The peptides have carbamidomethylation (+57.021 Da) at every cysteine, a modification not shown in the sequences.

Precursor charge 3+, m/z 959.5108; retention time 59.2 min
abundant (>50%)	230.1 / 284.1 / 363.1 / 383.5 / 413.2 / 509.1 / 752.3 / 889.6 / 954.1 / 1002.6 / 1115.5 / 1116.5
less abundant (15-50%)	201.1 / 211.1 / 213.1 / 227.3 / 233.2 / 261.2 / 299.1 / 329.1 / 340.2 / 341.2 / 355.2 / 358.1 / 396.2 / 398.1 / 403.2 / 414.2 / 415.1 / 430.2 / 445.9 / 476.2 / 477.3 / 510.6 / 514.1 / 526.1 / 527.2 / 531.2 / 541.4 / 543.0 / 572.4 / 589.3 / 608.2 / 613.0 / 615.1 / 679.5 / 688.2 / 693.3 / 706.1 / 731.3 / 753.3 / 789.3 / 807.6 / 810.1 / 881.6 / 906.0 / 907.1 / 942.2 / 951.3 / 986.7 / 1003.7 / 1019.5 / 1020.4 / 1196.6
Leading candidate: NDQGKYTVLTGNQTGALLLHYLLSEK - 0.99
Modified residues: none; Elemental formula: C128H206N34O41; Theoretical neutral mass: 2875.5080 Da; Precursor mass error: +0.9 ppm; Explained intensity: 28%; Protein match: Phosphoglucomutase (pgcA, P18159); Location: 315-340; Organism: Bacillus subtilis; Measured neutral mass: 2875.511 Da
Interpreted peaks:
  230.1 b2
  358.1 b3
  363.1 y3
  476.2 y4
  589.3 y5
  752.3 y6
  753.3 y6 M+1
  789.3 b15++ or b7-H2O
  881.6 b17++
  889.6 y7
  1002.6 y8
  1003.7 y8 M+1
  1019.5 b9
  1020.4 b9 M+1
  1115.5 y9

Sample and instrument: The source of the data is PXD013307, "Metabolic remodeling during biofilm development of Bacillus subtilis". organism=Bacillus subtilis subsp. subtilis NCIB 3610 = ATCC 6051 = DSM 10. Sample details: strain: NCIB 3610; material: pellicle biofilm cells; time: 32 h. The digesting enzyme was trypsin. How were the ions fragmented? By HCD. Fragment m/z values are accurate only to about 0.5.